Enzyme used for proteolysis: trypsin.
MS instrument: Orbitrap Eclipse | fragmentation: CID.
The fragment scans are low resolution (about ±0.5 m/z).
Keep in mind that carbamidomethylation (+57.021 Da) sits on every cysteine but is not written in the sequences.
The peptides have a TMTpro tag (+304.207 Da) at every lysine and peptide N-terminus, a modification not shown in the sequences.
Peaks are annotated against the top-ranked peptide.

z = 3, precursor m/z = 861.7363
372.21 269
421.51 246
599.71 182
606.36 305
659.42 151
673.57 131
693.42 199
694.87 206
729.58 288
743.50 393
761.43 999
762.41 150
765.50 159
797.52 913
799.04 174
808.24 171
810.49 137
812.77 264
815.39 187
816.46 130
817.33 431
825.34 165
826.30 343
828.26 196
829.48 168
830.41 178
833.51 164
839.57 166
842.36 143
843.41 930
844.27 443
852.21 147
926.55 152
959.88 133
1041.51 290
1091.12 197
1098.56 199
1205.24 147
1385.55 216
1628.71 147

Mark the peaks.
372.21 b4(2+)
599.71 b8(2+)
606.36 b3
693.42 y12(2+)
743.50 b4 or b11(2+)
842.36 b5
926.55 y7
959.88 b15(2+)
1041.51 y8 or b16(2+)
1091.12 b17(2+)
1098.56 y9
1205.24 b19(2+)
1385.55 y12
1628.71 y14

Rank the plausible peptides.
#1 DGEHVIDQGDDGDNFYVIDR: 0.99

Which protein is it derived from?
cAMP-dependent protein kinase type II-beta regulatory subunit (PRKAR2B, P31323), residues 177 to 196.

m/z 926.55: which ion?
m/z 926.55 represents y7, namely the last 7 residues (NFYVIDR), charge 1+.

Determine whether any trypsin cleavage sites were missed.
Missed sites: 0.